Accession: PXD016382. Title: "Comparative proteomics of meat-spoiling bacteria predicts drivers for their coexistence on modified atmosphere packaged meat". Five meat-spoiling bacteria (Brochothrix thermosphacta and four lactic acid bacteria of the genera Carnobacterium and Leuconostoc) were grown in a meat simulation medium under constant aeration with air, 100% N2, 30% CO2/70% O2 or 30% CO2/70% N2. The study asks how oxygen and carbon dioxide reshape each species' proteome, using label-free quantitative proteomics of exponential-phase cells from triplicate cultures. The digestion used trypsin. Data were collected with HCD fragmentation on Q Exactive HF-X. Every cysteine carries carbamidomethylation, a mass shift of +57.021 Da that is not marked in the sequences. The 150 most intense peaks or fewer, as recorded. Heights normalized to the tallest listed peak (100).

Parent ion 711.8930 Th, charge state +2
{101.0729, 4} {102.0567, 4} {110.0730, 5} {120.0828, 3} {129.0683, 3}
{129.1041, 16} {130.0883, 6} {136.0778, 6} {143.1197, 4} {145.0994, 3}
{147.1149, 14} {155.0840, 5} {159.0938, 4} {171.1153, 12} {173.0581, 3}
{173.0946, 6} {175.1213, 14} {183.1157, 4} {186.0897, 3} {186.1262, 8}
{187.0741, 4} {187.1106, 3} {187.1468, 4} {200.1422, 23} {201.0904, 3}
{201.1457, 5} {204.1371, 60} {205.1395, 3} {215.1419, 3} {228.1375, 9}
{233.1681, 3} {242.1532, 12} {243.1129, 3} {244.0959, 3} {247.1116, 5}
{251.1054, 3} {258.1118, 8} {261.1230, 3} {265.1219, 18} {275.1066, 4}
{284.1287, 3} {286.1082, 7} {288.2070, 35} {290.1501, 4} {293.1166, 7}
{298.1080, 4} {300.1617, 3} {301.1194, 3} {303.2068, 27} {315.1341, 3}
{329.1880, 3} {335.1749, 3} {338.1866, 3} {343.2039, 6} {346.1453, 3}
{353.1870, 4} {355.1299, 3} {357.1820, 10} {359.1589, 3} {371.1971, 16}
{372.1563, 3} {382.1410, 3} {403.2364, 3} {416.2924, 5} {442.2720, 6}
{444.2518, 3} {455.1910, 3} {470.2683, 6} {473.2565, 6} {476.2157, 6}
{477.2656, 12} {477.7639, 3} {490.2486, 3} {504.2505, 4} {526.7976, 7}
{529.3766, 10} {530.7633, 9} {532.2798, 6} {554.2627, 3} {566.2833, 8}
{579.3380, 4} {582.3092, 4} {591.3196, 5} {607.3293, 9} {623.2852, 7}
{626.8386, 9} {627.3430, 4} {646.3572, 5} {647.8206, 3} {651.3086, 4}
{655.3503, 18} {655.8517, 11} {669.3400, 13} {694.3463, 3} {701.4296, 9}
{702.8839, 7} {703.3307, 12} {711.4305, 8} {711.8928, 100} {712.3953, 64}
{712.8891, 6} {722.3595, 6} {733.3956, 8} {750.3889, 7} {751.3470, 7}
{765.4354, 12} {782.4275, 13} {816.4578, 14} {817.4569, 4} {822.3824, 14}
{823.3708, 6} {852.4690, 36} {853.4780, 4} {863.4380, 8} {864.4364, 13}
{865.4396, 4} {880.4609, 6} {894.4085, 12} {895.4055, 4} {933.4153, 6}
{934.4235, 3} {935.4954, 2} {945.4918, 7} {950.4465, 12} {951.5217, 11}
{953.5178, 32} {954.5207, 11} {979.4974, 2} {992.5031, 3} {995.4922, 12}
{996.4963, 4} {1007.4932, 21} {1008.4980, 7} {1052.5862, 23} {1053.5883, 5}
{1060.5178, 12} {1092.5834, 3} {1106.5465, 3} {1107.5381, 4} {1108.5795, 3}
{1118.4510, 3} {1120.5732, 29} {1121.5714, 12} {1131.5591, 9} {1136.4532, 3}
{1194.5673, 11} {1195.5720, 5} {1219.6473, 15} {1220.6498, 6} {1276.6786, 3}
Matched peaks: 147.1149 y1 +K; 204.1371 y2 +G; 303.2068 y3 +V; 416.2924 y4 +L; 529.3766 y5 +L; 701.4296 y7 +GD; 816.4578 y8 +D; 953.5178 y9 +H; 477.2656 y9++; 1052.5862 y10 +V; 526.7976 y10++; 591.3196 y11++ +E; 626.8386 y12++ +A; 655.3503 y13++ +G; 171.1153 b2 +IG; 242.1532 b3 +A; 371.1971 b4 +E; 470.2683 b5 +V; 607.3293 b6 +H; 722.3595 b7 +D; 894.4085 b9 +GD; 1007.4932 b10 +L; 504.2505 b10++; 1120.5732 b11 +L; 1219.6473 b12 +V; 1276.6786 b13 +G; 129.1041 y1-H2O; 130.0883 y1-NH3; 186.1262 y2-H2O; 187.1106 y2-NH3; 582.3092 y11-H2O++; 353.1870 b4-H2O; 143.1197 a2; 343.2039 a4; 442.2720 a5; 979.4974 a10; 1092.5834 a11; 702.8839 parent-H2O++; 711.8928 parent++; 101.0729 int. GA-CO; 129.0683 int. GA; 173.0581 int. DG; 201.0904 int. AE; 258.1118 int. GAE; 300.1617 int. AEV; 357.1820 int. GAEV; 102.0567 Imm-E; 110.0730 Imm-H; 205.1395 y2 M+1; 477.7639 y9++ M+1; 627.3430 y12++ M+1; 655.8517 y13++ M+1; 712.3953 parent++ M+1; 817.4569 y8 M+1; 895.4055 b9 M+1; 954.5207 y9 M+1; 1008.4980 b10 M+1; 1053.5883 y10 M+1; 1121.5714 b11 M+1; 1220.6498 b12 M+1
Possible identities:
#1 IGAEVHDGDLLVGK	very high, 99%
Mods: none; Theoretical neutral mass: 1421.7514 Da; Explained intensity: 56%; From protein: DNA-directed RNA polymerase subunit beta (rpoB, A0AAW8RC42); Position in protein: 831-844; Order taken from the database: G8-D9
Probable co-eluting peptide: ATEGLQAQFGEDR, charge 2, m/z 711.35; its peaks: 173.0946 b2; 175.1213 y1; 290.1501 y2; 359.1589 b4; 476.2157 y4; 623.2852 y5; 751.3470 y6; 822.3824 y7; 950.4465 y8